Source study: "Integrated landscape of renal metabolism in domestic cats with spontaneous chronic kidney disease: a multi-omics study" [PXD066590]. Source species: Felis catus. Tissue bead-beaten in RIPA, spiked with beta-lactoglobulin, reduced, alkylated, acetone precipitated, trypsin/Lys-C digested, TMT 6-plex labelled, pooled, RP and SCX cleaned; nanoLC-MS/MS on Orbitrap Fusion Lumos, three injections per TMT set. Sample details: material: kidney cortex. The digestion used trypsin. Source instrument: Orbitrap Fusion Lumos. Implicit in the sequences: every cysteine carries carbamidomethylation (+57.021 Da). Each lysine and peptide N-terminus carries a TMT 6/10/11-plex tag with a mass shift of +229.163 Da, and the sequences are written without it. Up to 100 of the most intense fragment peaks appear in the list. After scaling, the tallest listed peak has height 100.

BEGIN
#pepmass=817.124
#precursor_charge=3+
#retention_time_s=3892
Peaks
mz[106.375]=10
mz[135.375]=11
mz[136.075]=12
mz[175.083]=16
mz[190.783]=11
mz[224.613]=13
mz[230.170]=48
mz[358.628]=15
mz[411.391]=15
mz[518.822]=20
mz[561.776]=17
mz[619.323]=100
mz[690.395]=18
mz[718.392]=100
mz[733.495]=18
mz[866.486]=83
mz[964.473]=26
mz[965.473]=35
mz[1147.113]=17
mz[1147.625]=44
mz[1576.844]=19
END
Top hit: SSSQVPPMLQETDKSK (uncertain)
Measured neutral mass: 2448.350 Da
Matched peaks: b5+ (718.39) | b4+ (619.32) | y11++ (866.49) | cleaved tag (230.17) | y5++ (518.82) | a5+ (690.40)